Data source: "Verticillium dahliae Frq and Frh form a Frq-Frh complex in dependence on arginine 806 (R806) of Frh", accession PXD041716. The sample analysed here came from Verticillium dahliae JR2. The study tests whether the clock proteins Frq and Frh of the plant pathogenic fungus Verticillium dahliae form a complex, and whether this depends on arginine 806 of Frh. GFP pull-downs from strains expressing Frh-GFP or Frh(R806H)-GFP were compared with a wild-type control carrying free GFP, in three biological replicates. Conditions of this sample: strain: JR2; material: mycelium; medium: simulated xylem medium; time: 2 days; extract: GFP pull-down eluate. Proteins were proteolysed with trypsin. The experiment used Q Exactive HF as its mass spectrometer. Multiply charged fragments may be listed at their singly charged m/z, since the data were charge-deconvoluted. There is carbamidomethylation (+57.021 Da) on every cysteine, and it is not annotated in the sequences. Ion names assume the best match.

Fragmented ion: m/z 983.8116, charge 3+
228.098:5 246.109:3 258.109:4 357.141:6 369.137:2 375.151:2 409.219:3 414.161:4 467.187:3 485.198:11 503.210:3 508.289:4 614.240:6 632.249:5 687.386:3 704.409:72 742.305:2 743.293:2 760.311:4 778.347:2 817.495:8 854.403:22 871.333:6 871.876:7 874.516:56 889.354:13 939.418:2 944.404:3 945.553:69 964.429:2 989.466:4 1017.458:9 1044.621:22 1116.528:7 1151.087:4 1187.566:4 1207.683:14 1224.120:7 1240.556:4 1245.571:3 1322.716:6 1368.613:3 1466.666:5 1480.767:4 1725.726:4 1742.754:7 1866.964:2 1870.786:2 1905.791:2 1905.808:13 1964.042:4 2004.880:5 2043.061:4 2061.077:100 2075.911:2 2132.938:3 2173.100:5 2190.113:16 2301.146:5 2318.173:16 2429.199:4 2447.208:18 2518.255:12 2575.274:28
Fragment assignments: y3 +SFR (409.219), y4 +V (508.289), y6 +PV (704.409), y7 +L (817.495), y8 +G (874.516), y9 +A (945.553), y10 +V (1044.621), y11 +Y (1207.683), y12 +D (1322.716), y14 +SA (1480.767), y17 +RET (1866.964), y18 +P (1964.042), y19 +P (2061.077), y20 +E (2190.113), y21 +Q (2318.173), y22 +E (2447.208), y22++ (1224.120), y23 +A (2518.255), y24 +G (2575.274), b3 +SGT (246.109), b4 +E (375.151), b6 +GA (503.210), b7 +E (632.249), b8 +Q (760.311), b9 +E (889.354), b13 (1368.613), b17 (1742.754), b17++ (871.876), b18 +Y (1905.808), b19 +V (2004.880), b20 +A (2075.911), b21 +G (2132.938), y6-NH3 (687.386), y19-H2O (2043.061), y20-NH3 (2173.100), y21-NH3 (2301.146), y21-NH3++ (1151.087), y22-H2O (2429.199), b3-H2O (228.098), b4-H2O (357.141), b5-H2O (414.161), b6-H2O (485.198), b7-H2O (614.240), b8-H2O (742.305), b8-NH3 (743.293), b9-H2O (871.333), b17-NH3 (1725.726), b18-H2O++ (944.404), int EQ (258.109)
Putative IDs: {"SGTEGAEQEPPRETSADYVAGLPVVSFR": "99%"}
Modified residues: none
Chemical formula: C127H197N35O46
Intensity explained: 89%
Backbone bonds with an ion: 20 of 27
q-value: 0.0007
Measured neutral mass: 2948.413 Da
Residues the ladder does not order: S1-T3, R12-E13, S15-A16, P23-V24, S26-R28